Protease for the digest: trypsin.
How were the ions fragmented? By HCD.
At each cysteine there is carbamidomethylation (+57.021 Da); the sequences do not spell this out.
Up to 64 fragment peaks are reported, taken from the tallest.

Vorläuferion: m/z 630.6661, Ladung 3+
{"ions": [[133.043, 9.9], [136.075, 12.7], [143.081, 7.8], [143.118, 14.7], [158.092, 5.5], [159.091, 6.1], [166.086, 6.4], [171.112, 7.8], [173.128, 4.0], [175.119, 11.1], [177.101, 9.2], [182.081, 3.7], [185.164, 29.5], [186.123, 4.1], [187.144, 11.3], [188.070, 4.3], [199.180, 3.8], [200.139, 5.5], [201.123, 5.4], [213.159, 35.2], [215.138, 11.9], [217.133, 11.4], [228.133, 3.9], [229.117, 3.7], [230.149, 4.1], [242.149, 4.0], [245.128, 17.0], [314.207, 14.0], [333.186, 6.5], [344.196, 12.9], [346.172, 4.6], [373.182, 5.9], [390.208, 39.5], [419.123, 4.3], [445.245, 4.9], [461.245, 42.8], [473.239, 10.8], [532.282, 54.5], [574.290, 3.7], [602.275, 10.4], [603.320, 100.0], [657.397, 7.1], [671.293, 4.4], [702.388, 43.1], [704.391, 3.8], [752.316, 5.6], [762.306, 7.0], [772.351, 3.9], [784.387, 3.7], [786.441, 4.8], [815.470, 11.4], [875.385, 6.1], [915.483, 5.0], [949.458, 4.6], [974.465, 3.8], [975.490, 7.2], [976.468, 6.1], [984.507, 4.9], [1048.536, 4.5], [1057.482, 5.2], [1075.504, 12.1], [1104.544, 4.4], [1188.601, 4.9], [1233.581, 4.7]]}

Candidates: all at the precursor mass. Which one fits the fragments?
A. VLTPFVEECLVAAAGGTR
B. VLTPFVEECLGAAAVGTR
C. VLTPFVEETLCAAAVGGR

Answer: A
Match counts for b and y ions: 17 for A, 14 for B and 9 for C.

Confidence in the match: very strong
Assignments: 175.119 y1, 333.186 y3, 390.208 y4, 461.245 y5, 532.282 y6, 603.320 y7, 702.388 y8, 815.470 y9, 1104.544 y11, 1233.581 y12, 213.159 b2, 314.207 b3, 657.397 b6, 786.441 b7, 915.483 b8, 1075.504 b9, 1188.601 b10, 158.092 y1-NH3, 373.182 y4-NH3, 185.164 a2, 143.081 internal-AA, 143.118 internal-VA-CO, 171.112 internal-VA, 187.144 internal-LT-CO, 201.123 internal-VE-CO, 215.138 internal-LT, 217.133 internal-PF-CO, 229.117 internal-VE, 242.149 internal-VAA, 245.128 internal-PF, 344.196 internal-PFV, 419.123 internal-EEC, 445.245 internal-TPFV, 473.239 internal-PFVE, 762.306 internal-PFVEEC, 133.043 C(cam) immonium